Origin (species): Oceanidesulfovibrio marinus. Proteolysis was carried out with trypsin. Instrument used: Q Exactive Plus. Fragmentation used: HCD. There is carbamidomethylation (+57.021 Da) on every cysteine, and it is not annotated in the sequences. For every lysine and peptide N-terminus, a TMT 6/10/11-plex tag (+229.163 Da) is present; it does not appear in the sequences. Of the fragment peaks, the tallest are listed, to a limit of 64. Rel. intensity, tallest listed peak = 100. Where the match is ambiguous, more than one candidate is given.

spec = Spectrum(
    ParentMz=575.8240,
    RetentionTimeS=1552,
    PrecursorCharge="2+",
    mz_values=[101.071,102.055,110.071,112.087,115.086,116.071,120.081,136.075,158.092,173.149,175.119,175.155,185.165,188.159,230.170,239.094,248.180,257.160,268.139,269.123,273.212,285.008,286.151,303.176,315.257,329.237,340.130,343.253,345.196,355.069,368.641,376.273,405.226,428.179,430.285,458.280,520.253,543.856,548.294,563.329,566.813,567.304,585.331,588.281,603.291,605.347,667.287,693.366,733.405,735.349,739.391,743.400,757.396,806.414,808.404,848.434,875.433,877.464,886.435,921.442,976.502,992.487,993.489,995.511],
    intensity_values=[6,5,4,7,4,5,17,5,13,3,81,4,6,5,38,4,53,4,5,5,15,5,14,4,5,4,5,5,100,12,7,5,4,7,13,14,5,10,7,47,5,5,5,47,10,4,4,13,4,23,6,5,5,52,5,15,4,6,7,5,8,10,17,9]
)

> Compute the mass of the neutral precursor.
1149.633 Da, where the mass equals 2 times (m/z − 1.00728).

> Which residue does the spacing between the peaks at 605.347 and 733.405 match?
Taking the difference yields 128.058, in agreement with glutamine (Q), residue mass 128.059.

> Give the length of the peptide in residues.
It has 8 residues.

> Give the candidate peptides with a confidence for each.
1) LN(deam)FQGSVR - very strong, 99%

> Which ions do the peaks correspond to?
y1 (175.119), y6 (693.366), b1 (343.253), b2 (458.280), b3 (605.347), b4 (733.405), b6 (877.464), y1-NH3 (158.092), y2-NH3 (257.160), a1 (315.257), a2 (430.285), prec-H2O++ (566.813), prec-NH3++ (567.304), immonium Q (101.071), immonium R-NH3 (112.087), immonium F (120.081), cleaved tag (230.170)

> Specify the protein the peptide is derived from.
Polymer-forming cytoskeletal protein (DQK91_04625, A0A6P1ZJQ1), residues 20 to 27.

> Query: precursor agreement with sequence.
The expected m/z is 575.8245, making the error -0.9 ppm.